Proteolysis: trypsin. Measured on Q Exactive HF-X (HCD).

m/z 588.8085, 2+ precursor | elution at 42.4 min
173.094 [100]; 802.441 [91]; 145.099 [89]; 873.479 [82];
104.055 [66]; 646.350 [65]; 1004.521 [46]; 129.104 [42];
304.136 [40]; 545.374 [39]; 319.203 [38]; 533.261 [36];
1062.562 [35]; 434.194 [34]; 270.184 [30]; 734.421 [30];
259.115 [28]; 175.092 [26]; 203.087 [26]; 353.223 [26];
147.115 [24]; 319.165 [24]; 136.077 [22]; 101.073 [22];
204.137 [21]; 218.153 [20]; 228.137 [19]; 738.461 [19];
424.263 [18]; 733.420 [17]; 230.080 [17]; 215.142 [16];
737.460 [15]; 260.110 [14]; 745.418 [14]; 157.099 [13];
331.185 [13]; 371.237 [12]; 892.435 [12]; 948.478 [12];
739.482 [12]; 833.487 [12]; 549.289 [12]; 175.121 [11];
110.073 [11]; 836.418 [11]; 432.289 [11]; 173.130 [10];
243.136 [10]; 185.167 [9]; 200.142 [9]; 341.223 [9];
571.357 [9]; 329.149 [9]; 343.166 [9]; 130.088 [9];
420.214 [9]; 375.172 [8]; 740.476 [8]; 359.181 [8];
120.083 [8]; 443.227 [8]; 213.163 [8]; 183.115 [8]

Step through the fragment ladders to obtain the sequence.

The precursor at m/z 588.8085, charge 2+, has a neutral mass of 1175.602 Da.

Reading from the C-terminal end, the y series starts at water plus a proton (19.018):
y1 147.115: +128.097 = K
y2 204.137: +57.022 = G
y3 319.165: +115.028 = D
y4 434.194: +115.029 = D
y5 533.261: +99.067 = V
y6 646.350: +113.089 = L/I
y7 745.418: +99.068 = V
y8 802.441: +57.023 = G
y9 873.479: +71.038 = A
y10 1004.521: +131.042 = M
Step from the last y ion to MH+: 172.09 = a gap that may be A + T (this step gives no order)

b ions: N-terminus first, starting mass one proton (1.007):
b2 173.094: +172.087 = a gap that may be A + T (this step gives no order)
b3 304.136: +131.042 = M
b4 375.172: +71.036 = A

Reading, N- to C-terminus: <172.087>MAGVLVDDGK (unresolved stretches are given as masses). L stands for leucine or isoleucine, which have the same mass.

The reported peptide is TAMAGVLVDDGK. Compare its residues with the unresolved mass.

172.087: TA, 172.085 by calculation
Total: 1175.586 Da calculated, 1175.602 Da from the precursor.

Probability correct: 99%
Annotation:
104.055: immonium M
129.104: y1-18
130.088: y1-17
145.099: a2
147.115: y1
157.099: internal GV
173.094: b2
175.092: internal AM-28
185.167: internal VL-28
203.087: internal AM
204.137: y2
213.163: internal VL
228.137: internal AGV
260.110: internal MAG
270.184: internal GVL
304.136: b3
319.165: y3
341.223: internal AGVL
359.181: internal MAGV
375.172: b4
434.194: y4
533.261: y5
646.350: y6
745.418: y7
802.441: y8
873.479: y9
1004.521: y10